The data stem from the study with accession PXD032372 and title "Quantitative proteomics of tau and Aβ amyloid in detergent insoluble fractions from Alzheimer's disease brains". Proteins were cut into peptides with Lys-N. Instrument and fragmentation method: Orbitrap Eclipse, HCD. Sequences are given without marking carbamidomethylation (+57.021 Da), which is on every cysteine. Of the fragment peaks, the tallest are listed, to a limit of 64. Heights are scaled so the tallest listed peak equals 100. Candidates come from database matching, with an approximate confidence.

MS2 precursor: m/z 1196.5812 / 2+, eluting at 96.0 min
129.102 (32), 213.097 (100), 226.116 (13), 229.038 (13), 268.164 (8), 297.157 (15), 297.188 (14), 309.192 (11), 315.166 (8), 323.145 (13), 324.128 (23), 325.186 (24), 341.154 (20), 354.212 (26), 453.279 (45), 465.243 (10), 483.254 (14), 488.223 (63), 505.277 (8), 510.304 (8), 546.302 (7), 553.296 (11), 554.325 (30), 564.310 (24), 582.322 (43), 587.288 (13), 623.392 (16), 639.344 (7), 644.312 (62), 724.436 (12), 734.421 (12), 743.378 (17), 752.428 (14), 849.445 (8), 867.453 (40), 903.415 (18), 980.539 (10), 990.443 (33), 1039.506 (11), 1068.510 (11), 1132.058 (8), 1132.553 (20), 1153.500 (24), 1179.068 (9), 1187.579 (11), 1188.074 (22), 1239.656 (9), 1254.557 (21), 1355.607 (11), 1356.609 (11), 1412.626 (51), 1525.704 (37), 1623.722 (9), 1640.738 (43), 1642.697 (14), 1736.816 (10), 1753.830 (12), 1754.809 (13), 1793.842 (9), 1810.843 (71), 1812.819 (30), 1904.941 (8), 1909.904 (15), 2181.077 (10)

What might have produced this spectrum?
(+42.01)-SKGPAVGIDLGTTYSCVGVFQHG
Reliability: 0.95

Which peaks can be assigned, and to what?
* 213.097 = y2
* 341.154 = y3
* 488.223 = y4
* 587.288 = y5
* 644.312 = y6
* 743.378 = y7
* 903.415 = y8
* 990.443 = y9
* 1153.500 = y10
* 1254.557 = y11
* 1355.607 = y12
* 1412.626 = y13
* 1525.704 = y14
* 1640.738 = y15
* 1753.830 = y16
* 1810.843 = y17
* 1909.904 = y18
* 1039.506 = y20++
* 1132.058 = y22++
* 315.166 = b3
* 483.254 = b5
* 582.322 = b6
* 639.344 = b7
* 752.428 = b8
* 867.453 = b9
* 980.539 = b10
* 1239.656 = b13
* 1904.941 = b19
* 323.145 = y3-H2O
* 324.128 = y3-NH3
* 1623.722 = y15-NH3
* 297.157 = b3-H2O
* 465.243 = b5-H2O
* 564.310 = b6-H2O
* 734.421 = b8-H2O
* 849.445 = b9-H2O
* 554.325 = a6
* 724.436 = a8
* 1187.579 = prec-H2O++
* 1188.074 = prec-NH3++
* 226.116 = int(GPA)
* 268.164 = int(PAV)
* 325.186 = int(GPAV)
* 354.212 = int(KGPA)
* 553.296 = int(PAVGID)
* 1132.553 = y22++ isotope
* 1356.609 = y12 isotope

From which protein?
Heat shock cognate 71 kDa protein (HSPA8, P11142), residues 2 to 24.